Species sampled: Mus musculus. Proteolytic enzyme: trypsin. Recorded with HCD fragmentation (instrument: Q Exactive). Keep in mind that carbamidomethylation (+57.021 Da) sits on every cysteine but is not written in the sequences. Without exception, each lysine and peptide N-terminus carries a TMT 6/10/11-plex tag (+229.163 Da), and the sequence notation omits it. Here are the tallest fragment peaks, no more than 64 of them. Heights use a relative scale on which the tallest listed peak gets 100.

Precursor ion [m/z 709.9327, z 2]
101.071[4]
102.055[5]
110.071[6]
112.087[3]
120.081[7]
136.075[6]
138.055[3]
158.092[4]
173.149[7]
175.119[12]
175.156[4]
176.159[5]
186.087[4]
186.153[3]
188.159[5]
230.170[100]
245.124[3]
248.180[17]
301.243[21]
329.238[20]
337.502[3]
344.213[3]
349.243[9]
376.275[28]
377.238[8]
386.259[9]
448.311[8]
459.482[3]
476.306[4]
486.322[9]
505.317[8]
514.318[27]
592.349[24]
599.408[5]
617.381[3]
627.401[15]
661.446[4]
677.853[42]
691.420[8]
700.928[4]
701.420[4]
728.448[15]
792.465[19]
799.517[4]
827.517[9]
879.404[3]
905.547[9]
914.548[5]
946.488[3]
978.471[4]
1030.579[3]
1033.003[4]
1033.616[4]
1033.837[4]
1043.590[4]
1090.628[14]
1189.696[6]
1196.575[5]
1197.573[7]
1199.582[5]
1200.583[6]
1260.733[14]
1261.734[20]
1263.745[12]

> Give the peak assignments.
y1 (376.28); y2 (505.32); y3 (592.35); y4 (691.42); y5 (792.47); y6 (905.55); y7 (1033.62); y8 (1090.63); b1 (329.24); b2 (386.26); b3 (514.32); b4 (627.40); b5 (728.45); b6 (827.52); b7 (914.55); b8 (1043.59); a1 (301.24); a3 (486.32); a4 (599.41); a6 (799.52); precursor-H2O++ (700.93); precursor-NH3++ (701.42); immonium Q (101.07); immonium E (102.06); intact tag (230.17)

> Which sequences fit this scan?
VGQITVSEK, firm

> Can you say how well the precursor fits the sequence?
The calculated m/z is 709.9346, so the error is -2.7 ppm.

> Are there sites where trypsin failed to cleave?
The peptide contains none.

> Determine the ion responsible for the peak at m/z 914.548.
mz=914.548; ion=b7; description=the first 7 residues (VGQITVS), charge 1+

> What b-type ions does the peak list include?
b1, b2, b3, b4, b5, b6, b7 and b8.